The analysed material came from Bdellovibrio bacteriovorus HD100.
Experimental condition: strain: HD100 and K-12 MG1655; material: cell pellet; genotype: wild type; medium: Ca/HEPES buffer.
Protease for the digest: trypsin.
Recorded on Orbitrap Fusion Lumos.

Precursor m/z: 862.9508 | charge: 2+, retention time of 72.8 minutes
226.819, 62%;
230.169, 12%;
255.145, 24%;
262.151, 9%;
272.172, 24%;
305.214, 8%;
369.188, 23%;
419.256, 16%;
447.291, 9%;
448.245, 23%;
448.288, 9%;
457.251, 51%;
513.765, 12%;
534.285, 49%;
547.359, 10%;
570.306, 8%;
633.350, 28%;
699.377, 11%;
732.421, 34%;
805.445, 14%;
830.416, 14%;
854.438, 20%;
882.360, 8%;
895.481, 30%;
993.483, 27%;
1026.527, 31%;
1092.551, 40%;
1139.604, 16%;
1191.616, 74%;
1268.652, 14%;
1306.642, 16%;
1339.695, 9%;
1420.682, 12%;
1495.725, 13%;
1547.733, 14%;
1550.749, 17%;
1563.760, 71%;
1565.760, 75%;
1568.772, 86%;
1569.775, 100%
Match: (tmtpro)-NDVVYMLEANPR (very high)
Mods: a TMTpro tag on the N-terminus
Calculated mass: 1723.8888 Da
Cleavages seen: 10 of 11
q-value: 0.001
Protein match: Carbamoyl-phosphate synthase (carB, Q6MPJ5)
Taxon: Bdellovibrio bacteriovorus
Measured neutral mass: 1723.887 Da
Order not shown by the fragments: P11-R12
Ions assigned:
226.819, 62% [unknown];
230.169, 12% [unknown];
255.145, 24% [y2-NH3];
262.151, 9% [unknown];
272.172, 24% [y2];
305.214, 8% [whole tag];
369.188, 23% [y3-NH3];
419.256, 16% [b1];
447.291, 9% [unknown];
448.245, 23% [unknown];
448.288, 9% [unknown];
457.251, 51% [y4];
513.765, 12% [unknown];
534.285, 49% [b2];
547.359, 10% [unknown];
570.306, 8% [unknown];
633.350, 28% [b3];
699.377, 11% [y6];
732.421, 34% [b4];
805.445, 14% [unknown];
830.416, 14% [y7];
854.438, 20% [precursor-NH3 2+];
882.360, 8% [unknown];
895.481, 30% [b5];
993.483, 27% [y8];
1026.527, 31% [b6];
1092.551, 40% [y9];
1139.604, 16% [b7];
1191.616, 74% [y10];
1268.652, 14% [b8];
1306.642, 16% [y11];
1339.695, 9% [b9];
1420.682, 12% [unknown];
1495.725, 13% [unknown];
1547.733, 14% [unknown];
1550.749, 17% [unknown];
1563.760, 71% [unknown];
1565.760, 75% [unknown];
1568.772, 86% [unknown];
1569.775, 100% [unknown]